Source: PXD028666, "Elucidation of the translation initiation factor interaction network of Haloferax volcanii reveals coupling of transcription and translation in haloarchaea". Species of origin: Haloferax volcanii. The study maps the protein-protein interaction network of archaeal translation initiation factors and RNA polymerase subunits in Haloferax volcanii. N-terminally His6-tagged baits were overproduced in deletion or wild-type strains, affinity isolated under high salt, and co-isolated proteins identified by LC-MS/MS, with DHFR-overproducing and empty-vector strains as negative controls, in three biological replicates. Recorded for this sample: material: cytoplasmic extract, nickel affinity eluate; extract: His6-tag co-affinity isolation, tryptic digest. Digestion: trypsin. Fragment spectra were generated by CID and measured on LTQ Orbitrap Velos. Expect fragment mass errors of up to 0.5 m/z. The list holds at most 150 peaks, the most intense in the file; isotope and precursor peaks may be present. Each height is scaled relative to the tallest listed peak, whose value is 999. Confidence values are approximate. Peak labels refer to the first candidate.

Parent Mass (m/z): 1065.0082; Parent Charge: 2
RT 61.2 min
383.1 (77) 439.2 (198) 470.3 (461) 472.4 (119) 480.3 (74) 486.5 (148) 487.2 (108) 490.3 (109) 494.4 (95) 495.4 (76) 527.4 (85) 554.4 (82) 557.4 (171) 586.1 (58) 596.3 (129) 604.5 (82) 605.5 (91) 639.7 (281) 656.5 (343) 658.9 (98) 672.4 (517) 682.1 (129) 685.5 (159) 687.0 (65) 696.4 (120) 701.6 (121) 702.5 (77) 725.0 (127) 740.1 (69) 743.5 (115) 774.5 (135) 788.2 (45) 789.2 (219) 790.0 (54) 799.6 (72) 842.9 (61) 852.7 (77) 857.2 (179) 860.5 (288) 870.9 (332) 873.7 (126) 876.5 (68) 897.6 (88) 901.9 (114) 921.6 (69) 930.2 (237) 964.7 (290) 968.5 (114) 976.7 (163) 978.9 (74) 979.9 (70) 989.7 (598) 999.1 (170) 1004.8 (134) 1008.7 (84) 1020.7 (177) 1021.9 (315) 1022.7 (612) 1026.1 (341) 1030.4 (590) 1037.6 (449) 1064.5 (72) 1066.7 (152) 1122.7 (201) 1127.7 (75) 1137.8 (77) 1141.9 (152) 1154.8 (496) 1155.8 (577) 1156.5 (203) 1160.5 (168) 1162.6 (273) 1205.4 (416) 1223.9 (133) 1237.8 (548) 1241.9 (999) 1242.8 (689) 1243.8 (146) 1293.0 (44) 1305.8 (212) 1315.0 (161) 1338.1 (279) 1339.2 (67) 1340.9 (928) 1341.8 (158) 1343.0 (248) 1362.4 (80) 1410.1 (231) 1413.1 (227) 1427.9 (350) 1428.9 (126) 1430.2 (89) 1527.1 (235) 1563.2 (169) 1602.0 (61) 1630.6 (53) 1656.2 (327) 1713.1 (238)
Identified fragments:
y7	774.5
y17++	857.2
y8	873.7
y11-NH3	1137.8
y11	1154.8
y12-H2O	1223.9
y12	1241.9
y12 M+1	1242.8
y13	1340.9
y13 M+1	1341.8
y14	1427.9
y14 M+1	1428.9
y15	1527.1
a16	1602.0
y16	1656.2
y17	1713.1
Assignment: AMVDGEVSVSPLAVHHGHATD
Certainty: 35%
Measured neutral mass: 2128.002 Da